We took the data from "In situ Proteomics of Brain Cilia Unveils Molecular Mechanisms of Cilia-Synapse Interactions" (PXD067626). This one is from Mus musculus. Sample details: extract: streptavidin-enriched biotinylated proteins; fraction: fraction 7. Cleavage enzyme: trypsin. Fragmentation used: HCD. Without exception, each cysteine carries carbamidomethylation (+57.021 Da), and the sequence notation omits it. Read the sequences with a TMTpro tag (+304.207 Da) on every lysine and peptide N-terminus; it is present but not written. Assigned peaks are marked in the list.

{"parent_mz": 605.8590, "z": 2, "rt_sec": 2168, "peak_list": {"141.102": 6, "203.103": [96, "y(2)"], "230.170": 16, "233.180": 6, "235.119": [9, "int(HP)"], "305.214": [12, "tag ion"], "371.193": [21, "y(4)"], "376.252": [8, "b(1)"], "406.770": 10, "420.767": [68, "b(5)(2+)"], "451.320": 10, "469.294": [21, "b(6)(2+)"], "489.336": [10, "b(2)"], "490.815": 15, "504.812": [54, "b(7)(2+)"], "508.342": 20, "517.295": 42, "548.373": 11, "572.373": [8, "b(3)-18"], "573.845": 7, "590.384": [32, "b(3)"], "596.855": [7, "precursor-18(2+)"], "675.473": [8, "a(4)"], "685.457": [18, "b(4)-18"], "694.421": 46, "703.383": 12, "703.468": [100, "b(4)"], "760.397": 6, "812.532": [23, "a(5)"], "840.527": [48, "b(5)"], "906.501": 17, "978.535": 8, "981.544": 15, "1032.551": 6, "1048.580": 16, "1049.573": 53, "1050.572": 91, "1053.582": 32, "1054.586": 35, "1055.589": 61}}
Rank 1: ALTLHPAPS
Conf.: 0.99
Formula: C49[13C]7H92N12[15N]2O15
Theoretical neutral mass: 1209.7042 Da
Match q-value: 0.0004
Protein: Mannosyl-oligosaccharide glucosidase (Mogs, Q80UM7)
Species: Mus musculus
Neutral mass: 1209.703 Da
Order not fixed by the main ion series: P8-S9